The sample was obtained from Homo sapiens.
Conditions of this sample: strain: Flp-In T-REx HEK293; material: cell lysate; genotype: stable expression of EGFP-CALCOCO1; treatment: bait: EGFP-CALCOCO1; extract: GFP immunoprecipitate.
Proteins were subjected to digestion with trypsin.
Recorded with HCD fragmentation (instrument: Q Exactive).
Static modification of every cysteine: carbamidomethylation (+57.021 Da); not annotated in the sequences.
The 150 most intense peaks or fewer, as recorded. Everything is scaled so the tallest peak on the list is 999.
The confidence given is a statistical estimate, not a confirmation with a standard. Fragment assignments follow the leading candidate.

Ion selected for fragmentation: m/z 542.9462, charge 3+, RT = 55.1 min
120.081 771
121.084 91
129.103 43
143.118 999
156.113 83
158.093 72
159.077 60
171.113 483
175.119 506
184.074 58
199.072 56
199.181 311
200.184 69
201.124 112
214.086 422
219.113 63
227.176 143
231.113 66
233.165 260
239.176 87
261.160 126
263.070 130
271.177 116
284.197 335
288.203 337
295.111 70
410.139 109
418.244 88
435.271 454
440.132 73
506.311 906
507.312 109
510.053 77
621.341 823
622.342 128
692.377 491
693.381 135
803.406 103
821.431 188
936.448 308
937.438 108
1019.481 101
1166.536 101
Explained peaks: 120.081 = imm(F); 121.084 = imm(F) M+1; 143.118 = a2; 158.093 = y1-NH3; 171.113 = b2; 175.119 = y1; 199.181 = internal LL-CO; 200.184 = internal LL-CO M+1; 219.113 = internal AF; 227.176 = internal LL; 233.165 = internal LF-CO; 261.160 = internal LF; 263.070 = internal M(ox)D; 271.177 = y2-NH3; 284.197 = b3; 288.203 = y2; 295.111 = internal FM(ox); 410.139 = internal FM(ox)D; 418.244 = y3-NH3; 435.271 = y3; 506.311 = y4; 507.312 = y4 M+1; 621.341 = y5; 622.342 = y5 M+1; 692.377 = y6; 693.381 = y6 M+1; 803.406 = y7-H2O; 821.431 = y7; 936.448 = y8; 1019.481 = y9-CH4SO
First choice: GLLLFM(ox)DEADAFLR (confident)
PTMs: oxidation on M6 | Chemical formula: C74H115N17O22S | Calculated mass: 1625.8123 Da | Precursor mass error: +2.7 ppm | From protein: ATPase family AAA domain-containing protein 3B (ATAD3B, Q5T9A4) | Location: 405-418